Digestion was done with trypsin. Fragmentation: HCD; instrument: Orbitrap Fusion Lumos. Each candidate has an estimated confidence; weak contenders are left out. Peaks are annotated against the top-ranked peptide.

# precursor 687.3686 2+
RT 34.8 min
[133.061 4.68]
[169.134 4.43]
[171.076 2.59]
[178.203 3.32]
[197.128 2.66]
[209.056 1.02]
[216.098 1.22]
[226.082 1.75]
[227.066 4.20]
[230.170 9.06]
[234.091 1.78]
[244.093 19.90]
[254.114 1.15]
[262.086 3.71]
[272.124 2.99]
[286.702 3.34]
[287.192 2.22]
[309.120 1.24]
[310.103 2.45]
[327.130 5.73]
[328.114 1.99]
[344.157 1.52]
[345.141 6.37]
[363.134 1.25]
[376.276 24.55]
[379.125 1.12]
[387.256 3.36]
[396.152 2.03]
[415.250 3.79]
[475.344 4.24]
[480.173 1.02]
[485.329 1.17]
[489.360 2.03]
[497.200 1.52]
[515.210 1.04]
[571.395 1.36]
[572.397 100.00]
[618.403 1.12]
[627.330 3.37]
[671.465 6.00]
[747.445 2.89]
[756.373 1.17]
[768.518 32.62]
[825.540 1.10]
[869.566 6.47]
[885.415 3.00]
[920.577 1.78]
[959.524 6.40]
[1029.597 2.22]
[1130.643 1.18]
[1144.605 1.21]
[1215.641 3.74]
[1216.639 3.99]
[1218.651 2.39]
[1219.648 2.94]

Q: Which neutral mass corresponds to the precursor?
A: 1372.723 Da = 2 × (m/z − 1.00728).

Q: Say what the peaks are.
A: y1 +K[TMT6plex] = 376.28; y2 +V = 475.34; y3 +P = 572.40; y4 +V = 671.47; y5 +P = 768.52; y6 +T = 869.57; y7 +C[Carbamidomethyl] = 1029.60; y8 +T = 1130.64; b2 +DQ = 244.09; b3 +T = 345.14; b2-H2O = 226.08; b2-NH3 = 227.07; b3-H2O = 327.13; b3-NH3 = 328.11; a2 = 216.10; int. PV-CO = 169.13; int. PV = 197.13; int. TC[Carbamidomethyl]-CO = 234.09; int. TC[Carbamidomethyl] = 262.09; int. TC[Carbamidomethyl]T = 363.13; whole tag = 230.17

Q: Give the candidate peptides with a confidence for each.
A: DQTC[Carbamidomethyl]TPVPVK[TMT6plex], probability 99%

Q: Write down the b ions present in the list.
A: b2 and b3.

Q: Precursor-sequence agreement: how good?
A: Calc. m/z 687.3684, error +0.2 ppm.

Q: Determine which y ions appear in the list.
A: y1, y2, y3, y4, y5, y6, y7 and y8.

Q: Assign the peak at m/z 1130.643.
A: Assignment for m/z 1130.643: y8, i.e. the last 8 residues (TCTPVPVK), charge 1+.